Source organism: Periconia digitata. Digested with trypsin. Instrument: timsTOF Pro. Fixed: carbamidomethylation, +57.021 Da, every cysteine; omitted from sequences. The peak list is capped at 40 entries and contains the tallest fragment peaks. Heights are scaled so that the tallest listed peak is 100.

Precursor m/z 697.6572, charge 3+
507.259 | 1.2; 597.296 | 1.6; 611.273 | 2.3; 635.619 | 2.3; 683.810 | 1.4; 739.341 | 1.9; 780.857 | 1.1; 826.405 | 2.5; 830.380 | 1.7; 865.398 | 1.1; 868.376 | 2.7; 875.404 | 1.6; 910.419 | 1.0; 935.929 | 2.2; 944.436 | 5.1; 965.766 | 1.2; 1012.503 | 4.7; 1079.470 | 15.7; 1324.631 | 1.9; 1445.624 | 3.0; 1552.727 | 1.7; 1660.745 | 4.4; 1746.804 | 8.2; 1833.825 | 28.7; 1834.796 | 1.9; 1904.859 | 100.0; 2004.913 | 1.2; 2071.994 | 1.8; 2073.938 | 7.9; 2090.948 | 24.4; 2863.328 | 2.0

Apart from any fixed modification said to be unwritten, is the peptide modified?
No, none to report.

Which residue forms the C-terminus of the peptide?
It is arginine (R).

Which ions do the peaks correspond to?
611.273,y(5)
739.341,y(6)
868.376,y(7)
1079.470,y(9)
1445.624,y(12)
830.380,y(14)^2+
1746.804,y(15)
1833.825,y(16)
1904.859,y(17)
1012.503,b(10)
865.398,y(15)-NH3^2+
944.436,y(17)-NH3^2+

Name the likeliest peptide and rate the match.
#1 SVASSTIHTQPNEQAYSDR | 0.99

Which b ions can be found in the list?
b10.

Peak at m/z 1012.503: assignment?
That's b(10) at m/z 1012.503, in other words the first 10 residues (SVASSTIHTQ), charge 1+.

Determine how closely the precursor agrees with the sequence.
Expected m/z 697.6628; deviation -8.0 ppm.